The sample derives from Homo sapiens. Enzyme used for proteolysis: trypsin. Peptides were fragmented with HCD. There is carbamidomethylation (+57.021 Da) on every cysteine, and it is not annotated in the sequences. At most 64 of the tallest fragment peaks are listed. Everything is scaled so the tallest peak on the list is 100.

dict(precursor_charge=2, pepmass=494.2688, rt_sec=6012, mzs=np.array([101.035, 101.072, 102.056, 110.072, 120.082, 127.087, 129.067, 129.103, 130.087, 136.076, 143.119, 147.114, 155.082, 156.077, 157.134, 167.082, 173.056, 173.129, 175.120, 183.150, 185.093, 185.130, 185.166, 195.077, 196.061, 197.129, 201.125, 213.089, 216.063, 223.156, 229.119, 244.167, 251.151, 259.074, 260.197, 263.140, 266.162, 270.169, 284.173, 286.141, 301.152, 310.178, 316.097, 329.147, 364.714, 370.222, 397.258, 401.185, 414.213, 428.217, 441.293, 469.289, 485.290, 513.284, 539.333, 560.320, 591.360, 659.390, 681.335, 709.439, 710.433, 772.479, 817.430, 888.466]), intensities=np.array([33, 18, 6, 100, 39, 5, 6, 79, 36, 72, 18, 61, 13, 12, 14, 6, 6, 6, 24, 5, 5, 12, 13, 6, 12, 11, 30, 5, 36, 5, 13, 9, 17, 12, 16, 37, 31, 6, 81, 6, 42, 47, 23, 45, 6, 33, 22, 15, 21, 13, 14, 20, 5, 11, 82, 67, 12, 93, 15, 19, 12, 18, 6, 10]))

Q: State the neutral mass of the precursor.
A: 986.523 Da [(m/z − 1.00728) × 2].

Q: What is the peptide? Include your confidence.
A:
  [Carbamyl]-GDIVYIHK | 99%

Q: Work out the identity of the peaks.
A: 110.072 -> H immonium | 659.390 -> y5 | 284.173 -> y2 | 129.103 -> y1-18 | 136.076 -> Y immonium | 560.320 -> y4 | 147.114 -> y1 | 329.147 -> b3 | 301.152 -> a3 | 263.140 -> int(VY) | 130.087 -> y1-17 | 216.063 -> b2 | 101.035 -> b1 | 266.162 -> y2-18 | 201.125 -> int(DI-28) | 397.258 -> y3 | 414.213 -> int(YIH) | 772.479 -> y6 | 251.151 -> int(IH) | 229.119 -> int(DI) | 428.217 -> b4 | 513.284 -> int(VYIH) | 223.156 -> int(IH-28)

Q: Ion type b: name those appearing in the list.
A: b1, b2, b3 and b4.